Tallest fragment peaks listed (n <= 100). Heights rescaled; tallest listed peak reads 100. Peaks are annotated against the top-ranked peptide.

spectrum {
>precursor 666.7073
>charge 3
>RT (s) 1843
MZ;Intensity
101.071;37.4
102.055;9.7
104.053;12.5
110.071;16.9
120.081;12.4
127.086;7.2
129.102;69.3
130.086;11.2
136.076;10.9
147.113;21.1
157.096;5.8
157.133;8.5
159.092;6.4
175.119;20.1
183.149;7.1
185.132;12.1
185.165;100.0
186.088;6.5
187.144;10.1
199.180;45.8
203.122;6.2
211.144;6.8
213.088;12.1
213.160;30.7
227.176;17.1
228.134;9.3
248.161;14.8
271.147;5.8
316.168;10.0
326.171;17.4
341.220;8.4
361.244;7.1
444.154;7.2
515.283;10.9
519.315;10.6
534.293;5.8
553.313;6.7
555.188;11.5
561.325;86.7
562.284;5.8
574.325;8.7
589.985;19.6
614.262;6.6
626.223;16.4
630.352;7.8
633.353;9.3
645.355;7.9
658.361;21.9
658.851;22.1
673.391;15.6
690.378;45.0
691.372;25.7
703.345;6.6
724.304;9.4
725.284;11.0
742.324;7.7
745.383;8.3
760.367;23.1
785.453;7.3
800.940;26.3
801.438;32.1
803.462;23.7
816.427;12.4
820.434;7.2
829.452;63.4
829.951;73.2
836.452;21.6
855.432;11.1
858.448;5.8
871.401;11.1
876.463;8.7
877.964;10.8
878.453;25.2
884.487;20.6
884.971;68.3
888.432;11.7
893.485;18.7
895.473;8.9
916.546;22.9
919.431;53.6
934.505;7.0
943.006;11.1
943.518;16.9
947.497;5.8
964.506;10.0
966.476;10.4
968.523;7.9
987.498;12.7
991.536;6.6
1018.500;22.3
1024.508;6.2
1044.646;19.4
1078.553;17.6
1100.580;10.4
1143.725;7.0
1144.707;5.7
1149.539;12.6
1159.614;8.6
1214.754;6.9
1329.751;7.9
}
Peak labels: 147.11: y1 | 248.16: y2 | 361.24: y3 | 519.32: y5 | 633.35: y6 | 690.38: y7 | 803.46: y8 | 916.55: y9 | 1044.65: y10 | 1214.75: y12 | 800.94: y15(2+) | 829.45: y16(2+) | 893.49: y17(2+) | 943.01: y18(2+) | 213.16: b2 | 341.22: b3 | 129.10: y1-H2O | 130.09: y1-NH3 | 785.45: y8-H2O | 884.49: y17-H2O(2+) | 884.97: y17-NH3(2+) | 934.51: y18-NH3(2+) | 185.17: a2 | 444.15: int GPC[+71.0371]D | 101.07: Imm-Q | 801.44: y15(2+) 13C | 829.95: y16(2+) 13C
Interpretation: LVQGPC[+71.0371]DAVKLLGNGTLTK (moderate)
Observed mass: 1997.100 Da

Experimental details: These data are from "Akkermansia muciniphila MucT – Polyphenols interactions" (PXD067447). Organism: Akkermansia muciniphila ATCC BAA-835. Protein cleavage by trypsin. Instrument: Orbitrap Exploris 480, HCD.